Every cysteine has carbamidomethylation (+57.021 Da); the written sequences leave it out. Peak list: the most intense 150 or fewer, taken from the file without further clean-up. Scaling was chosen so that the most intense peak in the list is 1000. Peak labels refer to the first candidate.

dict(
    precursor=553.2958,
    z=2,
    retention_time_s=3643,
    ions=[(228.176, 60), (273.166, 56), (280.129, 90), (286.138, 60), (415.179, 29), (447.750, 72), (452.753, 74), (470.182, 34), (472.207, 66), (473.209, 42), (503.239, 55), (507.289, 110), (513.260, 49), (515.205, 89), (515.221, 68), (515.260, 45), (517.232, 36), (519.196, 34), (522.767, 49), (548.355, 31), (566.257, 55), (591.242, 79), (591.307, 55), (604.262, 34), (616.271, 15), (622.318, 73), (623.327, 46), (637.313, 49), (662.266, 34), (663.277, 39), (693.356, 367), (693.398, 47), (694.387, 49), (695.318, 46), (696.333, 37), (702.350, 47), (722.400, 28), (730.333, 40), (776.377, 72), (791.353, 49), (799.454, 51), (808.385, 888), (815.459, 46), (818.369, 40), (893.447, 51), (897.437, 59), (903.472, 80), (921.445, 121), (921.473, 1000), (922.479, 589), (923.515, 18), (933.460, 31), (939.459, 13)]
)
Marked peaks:
mz,ion
507.289,y4
622.318,y5
693.356,y6
808.385,y7
921.473,y8
791.353,y7-17
286.138,int. ADV
415.179,int. LDAD
623.327,y5+i
922.479,y8+i
Peptide call: ALLDADVNFK, probability 99%
Chemical formula: C50H80N12O16
Monoisotopic mass: 1104.5815 Da
Precursor mass error: -4.0 ppm
Intensity explained: 59%
From protein: Signal recognition particle protein (ffh, A0A1M5KVF0)
Position in protein: 37-46
Species: Flavobacterium johnsoniae
Precursor neutral mass: 1104.577 Da
Order taken from the database: A1-L2, V7-K10

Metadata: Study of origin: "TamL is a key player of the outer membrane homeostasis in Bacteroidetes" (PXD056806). The sample material stems from Flavobacterium johnsoniae. Sample details: medium: CYE medium. The peptides come from proteins digested with trypsin. Analysis was carried out on timsTOF Pro.